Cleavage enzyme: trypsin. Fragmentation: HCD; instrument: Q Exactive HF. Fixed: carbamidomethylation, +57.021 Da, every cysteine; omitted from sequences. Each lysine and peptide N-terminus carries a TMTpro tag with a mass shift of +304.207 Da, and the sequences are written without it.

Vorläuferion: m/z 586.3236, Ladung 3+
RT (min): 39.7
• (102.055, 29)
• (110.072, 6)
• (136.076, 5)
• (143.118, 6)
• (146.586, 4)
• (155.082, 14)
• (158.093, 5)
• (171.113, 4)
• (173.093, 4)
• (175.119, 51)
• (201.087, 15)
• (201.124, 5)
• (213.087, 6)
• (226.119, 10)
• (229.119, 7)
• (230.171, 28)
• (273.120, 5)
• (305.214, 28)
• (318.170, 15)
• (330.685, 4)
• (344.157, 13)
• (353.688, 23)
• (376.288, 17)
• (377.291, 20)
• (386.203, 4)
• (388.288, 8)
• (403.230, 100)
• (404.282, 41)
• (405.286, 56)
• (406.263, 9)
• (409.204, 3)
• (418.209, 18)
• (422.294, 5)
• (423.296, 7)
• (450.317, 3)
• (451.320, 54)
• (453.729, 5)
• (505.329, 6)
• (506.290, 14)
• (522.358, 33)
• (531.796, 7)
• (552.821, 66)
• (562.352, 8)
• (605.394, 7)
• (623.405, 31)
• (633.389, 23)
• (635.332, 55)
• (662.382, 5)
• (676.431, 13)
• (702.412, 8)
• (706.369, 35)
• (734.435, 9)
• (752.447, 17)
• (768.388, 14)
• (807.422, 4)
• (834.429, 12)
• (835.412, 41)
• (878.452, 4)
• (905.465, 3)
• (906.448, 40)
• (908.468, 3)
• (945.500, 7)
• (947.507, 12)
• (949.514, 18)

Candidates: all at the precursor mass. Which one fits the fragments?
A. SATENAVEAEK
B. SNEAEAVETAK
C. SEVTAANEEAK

Answer: B, SNEAEAVETAK. The matched b and y ions number 3 for A, 9 for B and 2 for C.

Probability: 99%
Peak identities: immonium E at 102.055 | intact tag at 305.214 | y1 at 451.320 | y2-17 at 505.329 | b2 at 506.290 | y2 at 522.358 | y8-18^2+ at 552.821 | y3-18 at 605.394 | y3 at 623.405 | b3 at 635.332 | b4 at 706.369 | y4-18 at 734.435 | y4 at 752.447 | a5 at 807.422 | b5 at 835.412 | a6 at 878.452 | b6 at 906.448